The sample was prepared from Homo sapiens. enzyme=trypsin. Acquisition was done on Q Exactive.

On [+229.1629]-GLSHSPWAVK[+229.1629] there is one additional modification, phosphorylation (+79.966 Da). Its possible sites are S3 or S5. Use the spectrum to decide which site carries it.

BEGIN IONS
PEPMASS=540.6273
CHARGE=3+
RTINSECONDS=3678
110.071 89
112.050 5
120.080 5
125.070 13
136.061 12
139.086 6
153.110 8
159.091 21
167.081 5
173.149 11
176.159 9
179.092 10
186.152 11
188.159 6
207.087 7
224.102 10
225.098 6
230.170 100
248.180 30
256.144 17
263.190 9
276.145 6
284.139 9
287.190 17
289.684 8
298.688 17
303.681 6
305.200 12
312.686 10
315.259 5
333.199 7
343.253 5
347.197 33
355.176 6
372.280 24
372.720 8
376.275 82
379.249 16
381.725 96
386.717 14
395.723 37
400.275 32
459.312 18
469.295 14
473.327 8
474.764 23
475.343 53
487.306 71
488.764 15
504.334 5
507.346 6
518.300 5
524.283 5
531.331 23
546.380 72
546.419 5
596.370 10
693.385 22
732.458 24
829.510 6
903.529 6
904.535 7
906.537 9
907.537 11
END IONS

The modification sits at S5, so the peptide is [+229.1629]-GLSHS[+79.9663]PWAVK[+229.1629]. Take b4^2 at 312.686 and b3 at 487.306: this evidence fits S5 and not S3.

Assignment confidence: 99%
Interpreted peaks:
110.07  immonium H
159.09  immonium W
207.09  int(SH-H2O)
225.10  int(SH)
230.17  tag ion
256.14  int(PW-CO)
284.14  int(PW)
287.19  b1
303.68  b4-H2O^2
312.69  b4^2
347.20  b5-H3PO4^2
355.18  int(PWA)
372.28  a2
376.28  y1
395.72  b6-H3PO4^2
400.28  b2
459.31  a3
469.30  b3-H2O
475.34  y2
487.31  b3
488.76  b7-H3PO4^2
518.30  y7-H3PO4^2
524.28  b8-H3PO4^2
546.38  y3
693.39  b5-H3PO4
732.46  y4
829.51  y5